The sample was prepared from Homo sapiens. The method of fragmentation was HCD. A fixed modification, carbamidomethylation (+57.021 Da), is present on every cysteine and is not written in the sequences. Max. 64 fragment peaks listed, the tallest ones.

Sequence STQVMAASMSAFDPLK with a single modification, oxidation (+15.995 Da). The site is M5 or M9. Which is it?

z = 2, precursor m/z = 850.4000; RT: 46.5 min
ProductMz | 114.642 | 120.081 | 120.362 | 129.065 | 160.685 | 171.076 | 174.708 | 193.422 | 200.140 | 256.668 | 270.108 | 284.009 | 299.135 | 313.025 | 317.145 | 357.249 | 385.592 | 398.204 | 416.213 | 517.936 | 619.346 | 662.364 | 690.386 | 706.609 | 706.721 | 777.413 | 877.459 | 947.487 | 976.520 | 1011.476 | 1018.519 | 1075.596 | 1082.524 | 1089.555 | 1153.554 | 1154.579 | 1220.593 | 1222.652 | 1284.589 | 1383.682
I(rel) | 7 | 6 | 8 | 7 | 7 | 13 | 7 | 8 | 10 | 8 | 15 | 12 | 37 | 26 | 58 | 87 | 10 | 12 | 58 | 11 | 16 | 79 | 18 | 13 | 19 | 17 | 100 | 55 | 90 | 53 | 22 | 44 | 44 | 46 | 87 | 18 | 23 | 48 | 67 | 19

For y9 at 1011.476, y10 at 1082.524 and y11 at 1153.554, M9 gives a match and placement on M5 gives none. M9 carries the modification: STQVMAASM(+15.99)SAFDPLK.

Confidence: fairly high
Peak assignments: 1153.55 -> y11, 357.25 -> y3, 1284.59 -> y12, 416.21 -> b4, 317.15 -> b3, 947.49 -> y9-CH4SO, 1011.48 -> y9, 1089.56 -> y11-CH4SO, 1082.52 -> y10, 299.14 -> b3-H2O, 1220.59 -> y12-CH4SO, 1018.52 -> y10-CH4SO, 1383.68 -> y13, 690.39 -> y6, 777.41 -> y7, 619.35 -> y5, 171.08 -> b2-H2O, 398.20 -> b4-H2O, 120.08 -> Imm-F